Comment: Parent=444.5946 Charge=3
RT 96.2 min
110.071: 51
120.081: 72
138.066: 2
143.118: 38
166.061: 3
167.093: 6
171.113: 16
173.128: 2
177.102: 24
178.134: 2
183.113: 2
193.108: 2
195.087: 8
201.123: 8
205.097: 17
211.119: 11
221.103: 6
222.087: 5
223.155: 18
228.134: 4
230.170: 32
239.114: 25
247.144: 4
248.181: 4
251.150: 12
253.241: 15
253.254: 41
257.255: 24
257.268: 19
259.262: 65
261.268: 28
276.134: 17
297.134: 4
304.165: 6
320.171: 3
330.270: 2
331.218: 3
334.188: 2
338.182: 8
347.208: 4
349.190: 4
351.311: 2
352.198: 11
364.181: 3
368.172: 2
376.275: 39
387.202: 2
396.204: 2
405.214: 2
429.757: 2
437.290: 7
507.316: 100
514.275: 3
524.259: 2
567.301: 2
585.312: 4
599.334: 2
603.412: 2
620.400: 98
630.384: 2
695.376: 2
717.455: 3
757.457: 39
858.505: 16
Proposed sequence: VAGFVTHLMK[+229.1629]
Match probability: 99%
Modifications: a TMT 6/10/11-plex tag on K10
Calculated monoisotopic mass: 1330.7634 Da
Matched intensity: 71%
Bonds covered: 7 of 9
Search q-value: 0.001
Protein's organism: Mytilus galloprovincialis
Measured neutral mass: 1330.762 Da
Assignments: y1 (376.275), y2 (507.316), y3 (620.400), y4 (757.457), y5 (858.505), y5^2+ (429.757), b2 (171.113), b3 (228.134), a2 (143.118), int. VT-CO (173.128), int. GF-CO (177.102), int. VT-H2O (183.113), int. VT (201.123), int. GF (205.097), int. TH-CO (211.119), int. TH-H2O (221.103), int. HL-CO (223.155), int. TH (239.114), int. FV (247.144), int. HL (251.150), int. AGF (276.134), int. GFV (304.165), int. VTH-H2O (320.171), int. THL-H2O (334.188), int. VTH (338.182), int. THL (352.198), int. GFVT (405.214), imm. H (110.071), imm. F (120.081), cleaved tag (230.170)

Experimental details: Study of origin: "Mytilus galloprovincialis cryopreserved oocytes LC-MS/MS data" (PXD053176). The sample under study is from Mytilus galloprovincialis. Sample details: material: oocytes; multiplexed conditions: seawater control, DMSO 1.5 M, ethylene glycol 1.5 M, each cryoprotectant with flash freezing or monitored slow freezing; fraction: 7. Cleavage enzyme: trypsin. Recorded on LTQ Orbitrap Elite.